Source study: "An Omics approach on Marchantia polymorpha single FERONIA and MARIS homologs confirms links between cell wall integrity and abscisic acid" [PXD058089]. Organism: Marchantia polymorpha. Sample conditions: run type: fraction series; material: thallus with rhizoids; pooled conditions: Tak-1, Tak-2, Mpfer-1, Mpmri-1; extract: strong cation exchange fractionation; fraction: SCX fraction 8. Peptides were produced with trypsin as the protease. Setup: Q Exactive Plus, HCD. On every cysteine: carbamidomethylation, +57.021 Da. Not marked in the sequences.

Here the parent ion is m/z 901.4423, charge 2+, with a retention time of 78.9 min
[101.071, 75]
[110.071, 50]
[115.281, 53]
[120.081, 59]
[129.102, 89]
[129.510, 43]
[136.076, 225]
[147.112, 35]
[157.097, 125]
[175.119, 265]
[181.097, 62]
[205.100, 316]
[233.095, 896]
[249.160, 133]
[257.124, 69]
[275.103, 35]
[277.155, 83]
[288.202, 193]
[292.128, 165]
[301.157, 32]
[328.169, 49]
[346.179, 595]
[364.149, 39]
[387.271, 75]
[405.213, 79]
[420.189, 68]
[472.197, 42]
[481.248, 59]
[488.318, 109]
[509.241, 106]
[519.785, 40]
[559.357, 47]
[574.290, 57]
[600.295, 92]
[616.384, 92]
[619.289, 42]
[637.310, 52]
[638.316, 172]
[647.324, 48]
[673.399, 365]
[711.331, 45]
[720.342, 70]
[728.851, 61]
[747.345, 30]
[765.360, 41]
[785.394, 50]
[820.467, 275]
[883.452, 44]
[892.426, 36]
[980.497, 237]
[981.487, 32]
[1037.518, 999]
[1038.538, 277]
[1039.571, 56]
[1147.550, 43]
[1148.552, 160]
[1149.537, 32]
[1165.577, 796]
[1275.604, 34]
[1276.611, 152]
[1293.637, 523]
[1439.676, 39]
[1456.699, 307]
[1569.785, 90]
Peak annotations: 175.12 = y1; 288.20 = y2; 387.27 = y3; 488.32 = y4; 559.36 = y5; 673.40 = y7; 820.47 = y8; 980.50 = y9; 1037.52 = y10; 1165.58 = y11; 1293.64 = y12; 647.32 = y12^2; 1456.70 = y13; 728.85 = y13^2; 1569.79 = y14; 785.39 = y14^2; 233.10 = b2; 346.18 = b3; 509.24 = b4; 765.36 = b6; 1148.55 = y11-NH3; 574.29 = y11-H2O^2; 1276.61 = y12-NH3; 638.32 = y12-H2O^2; 1439.68 = y13-NH3; 720.34 = y13-NH3^2; 328.17 = b3-H2O; 619.29 = b5-H2O; 747.35 = b6-H2O; 205.10 = a2; 481.25 = a4; 892.43 = prec-H2O^2; 249.16 = int LY-CO; 257.12 = int QQ; 277.16 = int LY; 292.13 = int YQ; 405.21 = int LYQ; 420.19 = int YQQ; 101.07 = Q immonium; 120.08 = F immonium; 136.08 = Y immonium
Assignment: TMLYQQGCFGGATVLR
Est. probability: 0.99
Mods: only the fixed ones; Molecular formula: C78H124N22O23S2; Calculated monoisotopic mass: 1800.8651 Da; Error: +2.7 ppm; Explained intensity: 85%; Backbone bonds with an ion: 13 of 15